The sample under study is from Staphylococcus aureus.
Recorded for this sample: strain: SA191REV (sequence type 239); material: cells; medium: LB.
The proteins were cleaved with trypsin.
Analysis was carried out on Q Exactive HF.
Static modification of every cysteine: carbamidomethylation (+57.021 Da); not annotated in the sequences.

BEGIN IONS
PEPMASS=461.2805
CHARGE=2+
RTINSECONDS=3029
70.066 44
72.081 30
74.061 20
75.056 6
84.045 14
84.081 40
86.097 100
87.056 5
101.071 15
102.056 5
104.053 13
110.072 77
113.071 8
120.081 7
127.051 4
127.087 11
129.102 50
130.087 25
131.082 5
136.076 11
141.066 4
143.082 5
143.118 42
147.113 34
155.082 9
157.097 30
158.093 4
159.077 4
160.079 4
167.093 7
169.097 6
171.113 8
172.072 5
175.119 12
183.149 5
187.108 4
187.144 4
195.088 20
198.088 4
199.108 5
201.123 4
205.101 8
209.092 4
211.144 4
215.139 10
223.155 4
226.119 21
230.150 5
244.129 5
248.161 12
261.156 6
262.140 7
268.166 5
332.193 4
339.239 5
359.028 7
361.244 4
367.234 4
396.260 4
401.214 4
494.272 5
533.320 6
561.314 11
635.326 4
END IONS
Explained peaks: 86.097 imm(L/I), 110.072 imm(H), 129.102 y1-H2O, 70.066 imm(P), 143.118 int LG-CO, 84.081 imm(K-NH3), 147.113 y1, 157.097 int GV, 72.081 imm(V), 130.087 y1-NH3, 74.061 imm(T), 195.088 b2, 248.161 y2, 127.087 int GP-CO, 561.314 b6, 215.139 int LT, 155.082 int GP, 171.113 int LG, 167.093 a2, 533.320 a6, 268.166 int GPL, 183.149 int PL-CO, 230.150 y2-H2O, 367.234 int PLGV, 211.144 int PL, 187.144 int LT-CO, 361.244 y3
Ranked matches: {"HGPLGVLTK": 0.95}
Chemical formula: C42H72N12O11
Calculated monoisotopic mass: 920.5444 Da
Precursor mass error: +2.3 ppm
Share of listed intensity explained: 71%
Bonds covered: 4 of 8
Observed mass: 920.546 Da
Cleavage: one end was not made by the enzyme
Stretches of unproven order: H1-G2, P3-V6